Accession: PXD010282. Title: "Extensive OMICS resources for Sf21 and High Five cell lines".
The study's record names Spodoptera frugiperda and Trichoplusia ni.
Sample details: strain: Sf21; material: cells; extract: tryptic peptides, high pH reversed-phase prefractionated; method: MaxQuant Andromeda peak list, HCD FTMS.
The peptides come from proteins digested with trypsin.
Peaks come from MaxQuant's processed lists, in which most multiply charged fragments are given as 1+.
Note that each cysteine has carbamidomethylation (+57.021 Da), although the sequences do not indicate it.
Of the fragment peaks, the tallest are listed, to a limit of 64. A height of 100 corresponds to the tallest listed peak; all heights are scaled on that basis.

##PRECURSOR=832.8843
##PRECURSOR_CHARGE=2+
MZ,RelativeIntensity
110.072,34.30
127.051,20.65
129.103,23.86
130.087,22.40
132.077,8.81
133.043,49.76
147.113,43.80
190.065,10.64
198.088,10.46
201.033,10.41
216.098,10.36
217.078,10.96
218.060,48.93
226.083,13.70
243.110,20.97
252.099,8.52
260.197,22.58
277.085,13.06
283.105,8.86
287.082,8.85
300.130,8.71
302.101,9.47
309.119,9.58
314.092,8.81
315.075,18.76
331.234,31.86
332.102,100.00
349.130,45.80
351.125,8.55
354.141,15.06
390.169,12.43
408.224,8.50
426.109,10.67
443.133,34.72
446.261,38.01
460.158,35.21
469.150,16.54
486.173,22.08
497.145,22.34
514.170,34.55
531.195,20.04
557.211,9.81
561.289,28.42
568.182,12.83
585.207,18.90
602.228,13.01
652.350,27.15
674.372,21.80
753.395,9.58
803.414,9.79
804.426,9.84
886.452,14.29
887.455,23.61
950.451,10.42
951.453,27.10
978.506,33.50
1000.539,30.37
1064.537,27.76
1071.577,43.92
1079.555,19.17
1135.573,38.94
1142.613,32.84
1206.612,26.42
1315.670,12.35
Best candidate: CGNQAAIM[Oxidation]ELDDALK
Assignment confidence: 99%
Modified residues: oxidation on M8
Explained intensity: 50%
Backbone bonds with an ion: 12 of 14
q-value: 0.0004
What each peak is:
y1-H2O: 129.103
y1-NH3: 130.087
a1: 133.043
y1: 147.113
a2: 190.065
b2: 218.060
int(NQ): 243.110
y2: 260.197
int(M[Oxidation]E): 277.085
int(GNQ): 300.130
int(DDA): 302.101
b3-H2O: 314.092
b3-NH3: 315.075
y3: 331.234
b3: 332.102
int(IM[Oxidation]E): 390.169
b4-NH3: 443.133
y4: 446.261
b4: 460.158
b5-NH3: 514.170
b5: 531.195
y5: 561.289
b6-NH3: 585.207
y6: 674.372
y7: 803.414
y8-CH4SO: 886.452
y8: 950.451